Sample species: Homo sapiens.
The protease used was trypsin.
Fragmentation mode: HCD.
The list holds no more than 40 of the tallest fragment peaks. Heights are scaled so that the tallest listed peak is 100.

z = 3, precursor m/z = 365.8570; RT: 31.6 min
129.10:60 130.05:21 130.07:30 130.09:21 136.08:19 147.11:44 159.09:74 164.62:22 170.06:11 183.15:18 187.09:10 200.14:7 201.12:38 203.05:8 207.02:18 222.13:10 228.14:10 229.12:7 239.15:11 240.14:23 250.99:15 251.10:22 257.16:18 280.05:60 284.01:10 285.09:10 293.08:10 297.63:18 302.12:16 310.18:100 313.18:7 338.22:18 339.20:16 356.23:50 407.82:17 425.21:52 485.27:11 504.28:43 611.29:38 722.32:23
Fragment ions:
147.11  y1
310.18  y2
425.21  y3
611.29  y4
257.16  b2
356.23  b3
485.27  b4
129.10  y1-H2O
130.09  y1-NH3
297.63  y4-NH3^2+
722.32  y5-H2O
239.15  b2-H2O
240.14  b2-NH3
338.22  b3-H2O
339.20  b3-NH3
200.14  int QV-CO
201.12  int VE-CO
228.14  int QV
229.12  int VE
302.12  int WD
136.08  imm. Y
159.09  imm. W
Interpretation: KQVEWDYK, probability 99%
Mass error: +8.7 ppm | Bond coverage: 6 of 7 | Protein match: Guanylate-binding protein 4 (GBP4, Q96PP9) | Neutral mass: 1094.549 Da | Stretches of unproven order: K1-Q2